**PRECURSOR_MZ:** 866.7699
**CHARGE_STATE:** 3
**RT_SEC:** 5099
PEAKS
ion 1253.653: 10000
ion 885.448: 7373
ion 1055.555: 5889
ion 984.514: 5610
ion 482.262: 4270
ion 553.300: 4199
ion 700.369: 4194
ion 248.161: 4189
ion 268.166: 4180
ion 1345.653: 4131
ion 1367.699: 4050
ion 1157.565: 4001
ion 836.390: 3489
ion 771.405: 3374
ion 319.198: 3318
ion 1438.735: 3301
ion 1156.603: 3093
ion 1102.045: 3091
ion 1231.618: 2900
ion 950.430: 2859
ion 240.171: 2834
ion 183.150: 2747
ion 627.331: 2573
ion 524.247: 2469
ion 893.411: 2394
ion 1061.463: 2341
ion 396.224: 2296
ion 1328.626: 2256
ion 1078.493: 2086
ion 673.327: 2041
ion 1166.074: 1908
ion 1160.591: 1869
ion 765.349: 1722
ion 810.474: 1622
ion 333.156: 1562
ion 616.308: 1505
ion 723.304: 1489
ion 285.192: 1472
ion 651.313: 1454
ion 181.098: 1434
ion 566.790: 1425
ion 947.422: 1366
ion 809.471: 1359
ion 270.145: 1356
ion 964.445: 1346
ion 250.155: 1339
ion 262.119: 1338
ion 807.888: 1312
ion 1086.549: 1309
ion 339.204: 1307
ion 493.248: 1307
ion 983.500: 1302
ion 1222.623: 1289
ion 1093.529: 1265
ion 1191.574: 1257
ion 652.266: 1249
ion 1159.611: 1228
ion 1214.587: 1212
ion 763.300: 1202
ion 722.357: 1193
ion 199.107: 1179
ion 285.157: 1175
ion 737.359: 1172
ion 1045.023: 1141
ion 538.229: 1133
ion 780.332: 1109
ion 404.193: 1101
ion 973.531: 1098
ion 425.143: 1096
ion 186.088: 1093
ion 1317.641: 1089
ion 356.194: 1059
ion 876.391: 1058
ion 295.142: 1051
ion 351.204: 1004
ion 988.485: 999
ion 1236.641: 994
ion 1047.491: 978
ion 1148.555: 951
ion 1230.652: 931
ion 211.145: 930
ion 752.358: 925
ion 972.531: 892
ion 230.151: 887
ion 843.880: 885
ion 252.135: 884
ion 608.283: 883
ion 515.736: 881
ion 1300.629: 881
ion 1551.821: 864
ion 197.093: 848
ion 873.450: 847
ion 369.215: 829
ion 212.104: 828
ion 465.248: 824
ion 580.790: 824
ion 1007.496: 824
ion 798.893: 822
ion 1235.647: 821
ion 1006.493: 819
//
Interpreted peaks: y12+ = 1253.65, y8+ = 885.45, y10+ = 1055.56, y9+ = 984.51, y4+ = 482.26, y5+ = 553.30, y6+ = 700.37, y2+ = 248.16, b3+ = 268.17, b12+ = 1345.65, y13+ = 1367.70, y21-NH3++ = 1157.57, y7+ = 771.41, y3+ = 319.20, y14+ = 1438.74, y11+ = 1156.60, y20++ = 1102.05, b11+ = 1231.62, a3+ = 240.17, int. PI-CO = 183.15, y12++ = 627.33, b9++ = 524.25, b4+ = 396.22, b12-NH3+ = 1328.63, b12++ = 673.33, y21++ = 1166.07, int. NAF = 333.16, b11++ = 616.31, int. PT-H2O = 181.10, int. PTA = 270.15, b3-H2O+ = 250.16, int. PIQ = 339.20, y22++ = 1222.62, y20-NH3++ = 1093.53, b11-NH3+ = 1214.59, int. PT = 199.11, int. AVN = 285.16, y19++ = 1045.02, int. LDDH[+57.0215] = 538.23, int. NAFA = 404.19, int. DDH[+57.0215] = 425.14, int. AN = 186.09, int. IQN = 356.19, y18++ = 988.49, y12-H2O+ iso1 = 1236.64, b9+ = 1047.49, int. PI = 211.15, y2-H2O+ = 230.15, int. PTA-H2O = 252.14, b9-NH3++ = 515.74, y15+ = 1551.82, y16++ = 873.45, int. PTAV = 369.22, int. NP = 212.10, b10++ = 580.79, b15-H2O++ = 798.89, y12-H2O+ = 1235.65
Candidates:
1) GPIQNLDDH[+57.0215]LANPTAVNAFAYATK	0.80

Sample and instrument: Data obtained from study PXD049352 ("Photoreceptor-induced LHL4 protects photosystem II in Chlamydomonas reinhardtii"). The sample comes from Chlamydomonas reinhardtii. Peptides were generated by digestion with trypsin. Instrument = Orbitrap Exploris 480.